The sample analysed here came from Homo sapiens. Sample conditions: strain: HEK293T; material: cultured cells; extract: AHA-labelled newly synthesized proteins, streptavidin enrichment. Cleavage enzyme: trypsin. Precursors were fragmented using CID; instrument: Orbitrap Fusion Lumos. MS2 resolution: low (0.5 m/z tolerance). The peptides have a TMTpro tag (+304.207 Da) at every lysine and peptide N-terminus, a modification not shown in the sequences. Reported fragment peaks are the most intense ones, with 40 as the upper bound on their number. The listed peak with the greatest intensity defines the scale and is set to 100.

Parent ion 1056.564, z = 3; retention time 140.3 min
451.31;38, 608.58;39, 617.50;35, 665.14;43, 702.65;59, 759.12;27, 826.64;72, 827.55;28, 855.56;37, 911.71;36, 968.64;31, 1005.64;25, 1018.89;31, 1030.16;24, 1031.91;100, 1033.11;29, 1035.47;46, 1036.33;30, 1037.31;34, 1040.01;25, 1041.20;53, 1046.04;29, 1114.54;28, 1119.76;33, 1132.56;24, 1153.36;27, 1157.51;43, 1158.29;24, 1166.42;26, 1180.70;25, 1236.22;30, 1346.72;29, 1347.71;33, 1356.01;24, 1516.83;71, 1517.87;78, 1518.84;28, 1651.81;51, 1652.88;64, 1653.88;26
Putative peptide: WLAEAEQTLGLPITDEQIQEM[Oxidation]K [0.90]
Modifications: oxidation on M21 | Chemical formula: C128[13C]14H229N29[15N]4O45S | Calculated monoisotopic mass: 3166.6717 Da | Matched intensity: 43% | Bond coverage: 6 of 21 | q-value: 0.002 | Source protein: Adenylosuccinate lyase (ADSL, P30566) | Protein's organism: Homo sapiens | Precursor neutral mass: 3166.670 Da | Peptide ends: one end was not made by the enzyme | Residues the ladder does not order: W1-Q7, G10-L11, P12-I18, Q19-M21
Peak assignments:
451.31;38 y1+, 608.58;39 unknown, 617.50;35 b8++, 665.14;43 unknown, 702.65;59 unknown, 759.12;27 b11++, 826.64;72 y11++, 827.55;28 unknown, 855.56;37 y4+, 911.71;36 y13++, 968.64;31 unknown, 1005.64;25 unknown, 1018.89;31 y15++, 1030.16;24 unknown, 1031.91;100 unknown, 1033.11;29 unknown, 1035.47;46 unknown, 1036.33;30 unknown, 1037.31;34 unknown, 1040.01;25 unknown, 1041.20;53 unknown, 1046.04;29 unknown, 1114.54;28 b7-H2O+, 1119.76;33 unknown, 1132.56;24 b7+, 1153.36;27 unknown, 1157.51;43 b18++, 1158.29;24 unknown, 1166.42;26 unknown, 1180.70;25 unknown, 1236.22;30 unknown, 1346.72;29 b9+, 1347.71;33 unknown, 1356.01;24 unknown, 1516.83;71 b11+, 1517.87;78 b11+ M+1, 1518.84;28 unknown, 1651.81;51 y11+, 1652.88;64 y11+ M+1, 1653.88;26 unknown